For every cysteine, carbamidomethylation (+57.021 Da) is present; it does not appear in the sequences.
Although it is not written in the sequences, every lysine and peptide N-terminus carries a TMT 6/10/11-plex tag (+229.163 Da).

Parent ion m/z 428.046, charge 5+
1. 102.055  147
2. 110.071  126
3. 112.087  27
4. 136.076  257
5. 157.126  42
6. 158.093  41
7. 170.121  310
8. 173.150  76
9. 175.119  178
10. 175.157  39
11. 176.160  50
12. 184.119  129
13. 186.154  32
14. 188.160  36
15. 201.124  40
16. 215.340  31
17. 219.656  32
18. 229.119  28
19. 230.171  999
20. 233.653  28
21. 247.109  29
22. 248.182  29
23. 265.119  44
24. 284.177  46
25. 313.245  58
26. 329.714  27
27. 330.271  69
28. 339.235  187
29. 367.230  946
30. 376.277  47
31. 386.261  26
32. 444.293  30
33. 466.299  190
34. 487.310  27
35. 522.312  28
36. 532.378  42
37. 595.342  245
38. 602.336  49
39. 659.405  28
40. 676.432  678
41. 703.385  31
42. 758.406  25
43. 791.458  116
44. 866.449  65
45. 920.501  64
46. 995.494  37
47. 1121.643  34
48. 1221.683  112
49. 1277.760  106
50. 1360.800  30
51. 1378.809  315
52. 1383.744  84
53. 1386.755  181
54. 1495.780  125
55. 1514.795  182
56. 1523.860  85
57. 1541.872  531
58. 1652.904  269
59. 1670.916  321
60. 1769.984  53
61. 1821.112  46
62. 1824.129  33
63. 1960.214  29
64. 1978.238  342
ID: HVEYTKEDGSKR [secure, 99%]
Elemental formula: C85[13C]12H157N22[15N]3O28
Theoretical neutral mass: 2135.1944 Da
Intensity explained: 74%
Backbone bonds with an ion: 10 of 11
Peaks accounted for:
1. 102.055  147 (imm E)
2. 110.071  126 (imm H)
3. 112.087  27 (imm R-NH3)
4. 136.076  257 (imm Y)
5. 157.126  42 (?)
6. 158.093  41 (y1-NH3)
7. 170.121  310 (?)
8. 173.150  76 (?)
9. 175.119  178 (y1)
10. 175.157  39 (?)
11. 176.160  50 (?)
12. 184.119  129 (b1^2)
13. 186.154  32 (?)
14. 188.160  36 (?)
15. 201.124  40 (internal VE-CO)
16. 215.340  31 (?)
17. 219.656  32 (?)
18. 229.119  28 (internal VE)
19. 230.171  999 (whole tag)
20. 233.653  28 (b2^2)
21. 247.109  29 (internal YT-H2O)
22. 248.182  29 (?)
23. 265.119  44 (internal YT)
24. 284.177  46 (?)
25. 313.245  58 (?)
26. 329.714  27 (y4-H2O^2)
27. 330.271  69 (?)
28. 339.235  187 (a1)
29. 367.230  946 (b1)
30. 376.277  47 (?)
31. 386.261  26 (?)
32. 444.293  30 (?)
33. 466.299  190 (b2)
34. 487.310  27 (internal KE)
35. 522.312  28 (?)
36. 532.378  42 (y2)
37. 595.342  245 (b3)
38. 602.336  49 (internal KED)
39. 659.405  28 (y4-NH3)
40. 676.432  678 (y4)
41. 703.385  31 (internal TKED)
42. 758.406  25 (b4)
43. 791.458  116 (y5)
44. 866.449  65 (?)
45. 920.501  64 (y6)
46. 995.494  37 (?)
47. 1121.643  34 (?)
48. 1221.683  112 (?)
49. 1277.760  106 (y7)
50. 1360.800  30 (y8-H2O)
51. 1378.809  315 (y8)
52. 1383.744  84 (?)
53. 1386.755  181 (?)
54. 1495.780  125 (?)
55. 1514.795  182 (?)
56. 1523.860  85 (y9-H2O)
57. 1541.872  531 (y9)
58. 1652.904  269 (y10-H2O)
59. 1670.916  321 (y10)
60. 1769.984  53 (y11)
61. 1821.112  46 (?)
62. 1824.129  33 (?)
63. 1960.214  29 (?)
64. 1978.238  342 (?)

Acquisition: In terms of species, the sample is from Homo sapiens. Recorded for this sample: strain: iPSC line with NKX2-1 GFP and SFTPC tdTomato reporters; material: iPSC-derived alveolar epithelial type 2 cells; genotype: doxycycline-inducible KRAS G12D in AAVS1; extract: whole proteome; tmt mix: doxycycline vs vehicle. The digesting enzyme was trypsin. Run on Q Exactive HF-X. Multiply charged fragments may be listed at their singly charged m/z, since the data were charge-deconvoluted.